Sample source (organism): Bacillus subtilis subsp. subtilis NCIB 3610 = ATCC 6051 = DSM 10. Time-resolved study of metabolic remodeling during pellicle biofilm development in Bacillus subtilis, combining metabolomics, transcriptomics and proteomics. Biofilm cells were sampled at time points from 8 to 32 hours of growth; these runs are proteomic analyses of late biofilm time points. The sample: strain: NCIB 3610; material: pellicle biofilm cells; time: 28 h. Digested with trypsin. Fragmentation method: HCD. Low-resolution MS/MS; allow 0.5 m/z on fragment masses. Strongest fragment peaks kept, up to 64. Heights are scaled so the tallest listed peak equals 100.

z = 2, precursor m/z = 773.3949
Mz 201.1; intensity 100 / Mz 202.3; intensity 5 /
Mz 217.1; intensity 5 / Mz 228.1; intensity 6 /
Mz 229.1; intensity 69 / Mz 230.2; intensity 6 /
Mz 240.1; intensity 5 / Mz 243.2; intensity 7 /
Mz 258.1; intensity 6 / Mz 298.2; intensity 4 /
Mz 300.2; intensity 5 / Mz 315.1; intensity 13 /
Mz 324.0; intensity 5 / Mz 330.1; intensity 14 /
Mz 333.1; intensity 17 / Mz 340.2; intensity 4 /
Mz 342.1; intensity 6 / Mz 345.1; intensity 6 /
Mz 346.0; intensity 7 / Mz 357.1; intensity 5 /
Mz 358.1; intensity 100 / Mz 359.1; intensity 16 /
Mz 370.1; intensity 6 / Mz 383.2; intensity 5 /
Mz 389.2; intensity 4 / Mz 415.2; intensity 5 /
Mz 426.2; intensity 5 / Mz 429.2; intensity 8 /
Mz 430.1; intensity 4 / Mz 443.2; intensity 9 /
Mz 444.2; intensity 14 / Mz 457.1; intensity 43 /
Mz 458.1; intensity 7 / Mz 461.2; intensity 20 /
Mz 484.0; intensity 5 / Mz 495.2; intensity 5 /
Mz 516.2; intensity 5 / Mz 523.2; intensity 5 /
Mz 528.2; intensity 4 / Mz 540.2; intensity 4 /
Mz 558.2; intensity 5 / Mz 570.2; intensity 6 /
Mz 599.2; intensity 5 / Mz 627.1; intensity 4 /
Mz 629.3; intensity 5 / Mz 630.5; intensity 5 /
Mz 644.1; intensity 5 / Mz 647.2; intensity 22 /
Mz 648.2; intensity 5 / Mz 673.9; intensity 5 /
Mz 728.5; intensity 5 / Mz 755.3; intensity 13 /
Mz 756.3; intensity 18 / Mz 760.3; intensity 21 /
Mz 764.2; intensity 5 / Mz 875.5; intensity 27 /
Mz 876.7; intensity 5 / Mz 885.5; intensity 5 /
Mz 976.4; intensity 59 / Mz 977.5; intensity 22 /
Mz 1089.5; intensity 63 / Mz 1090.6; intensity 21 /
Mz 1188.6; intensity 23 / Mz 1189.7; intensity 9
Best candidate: DIEVITDLWQGEK (0.99)
Elemental formula: C69H108N16O24; Calculated mass: 1544.7722 Da; Error: +1.9 ppm; Intensity explained: 77%; Backbone bonds with an ion: 9 of 12; Protein: Putative ADP-ribose pyrophosphatase YjhB (yjhB, C0SPC3); Residues: 53-65; Neutral mass: 1544.775 Da
Identified fragments:
Mz 201.1; intensity 100; assignment a2 / Mz 202.3; intensity 5; assignment unassigned /
Mz 217.1; intensity 5; assignment unassigned / Mz 228.1; intensity 6; assignment unassigned /
Mz 229.1; intensity 69; assignment b2 / Mz 230.2; intensity 6; assignment unassigned /
Mz 240.1; intensity 5; assignment unassigned / Mz 243.2; intensity 7; assignment unassigned /
Mz 258.1; intensity 6; assignment y2-H2O / Mz 298.2; intensity 4; assignment unassigned /
Mz 300.2; intensity 5; assignment unassigned / Mz 315.1; intensity 13; assignment y3-H2O /
Mz 324.0; intensity 5; assignment unassigned / Mz 330.1; intensity 14; assignment a3 /
Mz 333.1; intensity 17; assignment y3 / Mz 340.2; intensity 4; assignment b3-H2O /
Mz 342.1; intensity 6; assignment unassigned / Mz 345.1; intensity 6; assignment unassigned /
Mz 346.0; intensity 7; assignment unassigned / Mz 357.1; intensity 5; assignment unassigned /
Mz 358.1; intensity 100; assignment b3 / Mz 359.1; intensity 16; assignment b3 isotope /
Mz 370.1; intensity 6; assignment unassigned / Mz 383.2; intensity 5; assignment unassigned /
Mz 389.2; intensity 4; assignment unassigned / Mz 415.2; intensity 5; assignment unassigned /
Mz 426.2; intensity 5; assignment unassigned / Mz 429.2; intensity 8; assignment a4 /
Mz 430.1; intensity 4; assignment unassigned / Mz 443.2; intensity 9; assignment y4-H2O /
Mz 444.2; intensity 14; assignment y4-NH3 / Mz 457.1; intensity 43; assignment b4 /
Mz 458.1; intensity 7; assignment b4 isotope / Mz 461.2; intensity 20; assignment y4 /
Mz 484.0; intensity 5; assignment unassigned / Mz 495.2; intensity 5; assignment unassigned /
Mz 516.2; intensity 5; assignment unassigned / Mz 523.2; intensity 5; assignment unassigned /
Mz 528.2; intensity 4; assignment unassigned / Mz 540.2; intensity 4; assignment unassigned /
Mz 558.2; intensity 5; assignment unassigned / Mz 570.2; intensity 6; assignment b5 /
Mz 599.2; intensity 5; assignment unassigned / Mz 627.1; intensity 4; assignment unassigned /
Mz 629.3; intensity 5; assignment y5-H2O / Mz 630.5; intensity 5; assignment unassigned /
Mz 644.1; intensity 5; assignment unassigned / Mz 647.2; intensity 22; assignment y5 /
Mz 648.2; intensity 5; assignment y5 isotope / Mz 673.9; intensity 5; assignment unassigned /
Mz 728.5; intensity 5; assignment unassigned / Mz 755.3; intensity 13; assignment unassigned /
Mz 756.3; intensity 18; assignment unassigned / Mz 760.3; intensity 21; assignment y6 /
Mz 764.2; intensity 5; assignment unassigned / Mz 875.5; intensity 27; assignment y7 /
Mz 876.7; intensity 5; assignment unassigned / Mz 885.5; intensity 5; assignment unassigned /
Mz 976.4; intensity 59; assignment y8 / Mz 977.5; intensity 22; assignment y8 isotope /
Mz 1089.5; intensity 63; assignment y9 / Mz 1090.6; intensity 21; assignment y9 isotope /
Mz 1188.6; intensity 23; assignment y10 / Mz 1189.7; intensity 9; assignment y10 isotope